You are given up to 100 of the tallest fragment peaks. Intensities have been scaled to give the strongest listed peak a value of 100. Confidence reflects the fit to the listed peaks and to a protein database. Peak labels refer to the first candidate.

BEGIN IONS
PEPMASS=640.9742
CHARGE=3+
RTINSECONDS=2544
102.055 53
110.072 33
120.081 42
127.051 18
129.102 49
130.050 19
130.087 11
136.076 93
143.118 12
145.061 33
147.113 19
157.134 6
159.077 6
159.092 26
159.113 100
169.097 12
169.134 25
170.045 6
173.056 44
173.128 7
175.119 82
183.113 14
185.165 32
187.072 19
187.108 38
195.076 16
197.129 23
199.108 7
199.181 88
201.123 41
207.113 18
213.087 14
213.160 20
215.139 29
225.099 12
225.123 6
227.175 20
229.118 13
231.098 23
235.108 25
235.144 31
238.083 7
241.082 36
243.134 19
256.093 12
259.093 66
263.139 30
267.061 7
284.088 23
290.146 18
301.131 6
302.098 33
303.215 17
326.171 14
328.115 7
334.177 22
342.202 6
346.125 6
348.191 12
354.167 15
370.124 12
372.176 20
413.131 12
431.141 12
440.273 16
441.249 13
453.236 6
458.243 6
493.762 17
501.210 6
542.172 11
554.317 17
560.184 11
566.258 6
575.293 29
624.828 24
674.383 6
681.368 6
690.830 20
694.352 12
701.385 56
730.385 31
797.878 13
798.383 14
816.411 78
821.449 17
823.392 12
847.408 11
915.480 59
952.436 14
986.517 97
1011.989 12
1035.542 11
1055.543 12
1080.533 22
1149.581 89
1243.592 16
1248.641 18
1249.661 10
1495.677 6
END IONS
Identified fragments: [(986.517, "y8"), (136.076, "imm(Y)"), (1149.581, "y9"), (175.119, "y1"), (816.411, "y6"), (915.480, "y7"), (701.385, "y5"), (102.055, "imm(E)"), (173.056, "b2"), (120.081, "imm(F)"), (302.098, "b3"), (110.072, "imm(H)"), (145.061, "a2"), (575.293, "y9(2+)"), (624.828, "y10(2+)"), (284.088, "b3-H2O"), (334.177, "int(VYA)"), (372.176, "int(EEI)"), (1248.641, "y10"), (303.215, "y2"), (493.762, "y8(2+)"), (554.317, "y4"), (440.273, "y3"), (354.167, "int(EEI-H2O)"), (413.131, "b4-H2O"), (431.141, "b4"), (542.172, "b5-H2O"), (560.184, "b5"), (458.243, "y7(2+)"), (342.202, "int(EIV)"), (681.368, "y11(2+)")]
Possible peptides:
1. DGEEEIVYAVDFNHKR (confidence 99%)
Molecular formula: C84H125N23O29 | Calculated monoisotopic mass: 1919.9014 Da | Explained intensity: 45% | Precursor neutral mass: 1919.901 Da | Residues the ladder does not order: D1-G2

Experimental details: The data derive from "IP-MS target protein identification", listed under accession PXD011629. Sample details: material: SDS-PAGE gel band of immunoprecipitate; treatment: immunoprecipitation with monoclonal antibody; extract: antibody pull-down, in-gel digest. Protein cleavage by trypsin. Fragmentation used: HCD.